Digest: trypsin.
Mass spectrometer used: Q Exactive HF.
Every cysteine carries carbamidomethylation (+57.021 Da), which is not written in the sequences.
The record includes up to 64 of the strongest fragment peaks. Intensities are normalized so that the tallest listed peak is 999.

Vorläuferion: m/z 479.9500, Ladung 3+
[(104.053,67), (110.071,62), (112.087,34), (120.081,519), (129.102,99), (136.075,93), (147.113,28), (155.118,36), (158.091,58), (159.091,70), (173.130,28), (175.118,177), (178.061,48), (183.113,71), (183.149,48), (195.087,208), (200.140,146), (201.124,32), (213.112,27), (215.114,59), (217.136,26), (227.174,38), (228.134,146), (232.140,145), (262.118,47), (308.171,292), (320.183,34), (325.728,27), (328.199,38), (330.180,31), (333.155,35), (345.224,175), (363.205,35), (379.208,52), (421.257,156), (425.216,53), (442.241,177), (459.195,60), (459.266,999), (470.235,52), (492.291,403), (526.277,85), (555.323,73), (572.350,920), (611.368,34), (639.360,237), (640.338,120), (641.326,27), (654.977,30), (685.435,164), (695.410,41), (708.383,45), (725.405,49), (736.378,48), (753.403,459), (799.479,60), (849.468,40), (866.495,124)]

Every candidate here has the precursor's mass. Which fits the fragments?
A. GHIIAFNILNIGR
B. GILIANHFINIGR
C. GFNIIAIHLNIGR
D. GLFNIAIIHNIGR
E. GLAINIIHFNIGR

Option A: GHIIAFNILNIGR.

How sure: almost certain
Matched peaks:
ion	m/z
immonium H	110.071
immonium R-NH3	112.087
immonium F	120.081
y1-NH3	158.091
y1	175.118
b2	195.087
NI-CO internal	200.140
y2-NH3	215.114
II internal	227.174
NI internal	228.134
y2	232.140
FN internal	262.118
b3	308.171
b6++	320.183
y3-NH3	328.199
AFN internal	333.155
y3	345.224
b4	421.257
y4-NH3	442.241
y4	459.266
b5	492.291
y5-NH3	555.323
y5	572.350
a6	611.368
b6	639.360
y6	685.435
a7	725.405
b7-NH3	736.378
b7	753.403
y7	799.479
b8-NH3	849.468
b8	866.495